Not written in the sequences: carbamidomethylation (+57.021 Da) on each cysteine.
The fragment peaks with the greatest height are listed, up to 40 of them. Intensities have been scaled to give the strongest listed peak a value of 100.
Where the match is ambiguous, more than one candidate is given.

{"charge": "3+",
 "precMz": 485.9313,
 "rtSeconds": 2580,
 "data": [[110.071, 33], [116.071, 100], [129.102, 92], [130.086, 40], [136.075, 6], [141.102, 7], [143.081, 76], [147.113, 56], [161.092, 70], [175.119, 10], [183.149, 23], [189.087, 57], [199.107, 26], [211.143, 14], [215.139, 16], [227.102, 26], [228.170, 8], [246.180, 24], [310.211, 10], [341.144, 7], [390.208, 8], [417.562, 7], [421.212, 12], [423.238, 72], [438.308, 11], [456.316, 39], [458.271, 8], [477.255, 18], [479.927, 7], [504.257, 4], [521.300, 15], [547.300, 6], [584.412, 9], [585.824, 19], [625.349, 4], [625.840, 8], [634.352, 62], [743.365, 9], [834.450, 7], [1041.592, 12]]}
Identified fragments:
129.102	y1-H2O
423.238	y11(3+)
161.092	a2
634.352	y11(2+)
189.087	b2
147.113	y1
130.086	y1-NH3
456.316	y4
199.107	int(TP)
227.102	int(PE)
246.180	y2
183.149	int(PI-CO)
585.824	y10(2+)
521.300	y9(2+)
211.143	int(PI)
1041.592	y9
438.308	y4-H2O
310.211	int(PIV)
584.412	y5
228.170	y2-H2O
625.840	y11-NH3(2+)
479.927	prec-H2O(3+)
341.144	int(PEN)
625.349	y11-H2O(2+)
Match: STPENNTQKPIVK
Confidence in the match: 0.99
Alternative assignments: none
Elemental formula: C62H106N18O22 | Cleavages seen: 7 of 12 | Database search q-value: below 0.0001 | Protein match: Rhodanese domain-containing protein (TRIADDRAFT_55455, B3RUY2) | Protein positions: 135-147 | Observed mass: 1454.772 Da

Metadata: Sample species: Trichoplax sp. H2. Experimental condition: material: whole animals. Proteins were subjected to digestion with trypsin. Instrument and fragmentation method: Q Exactive, HCD.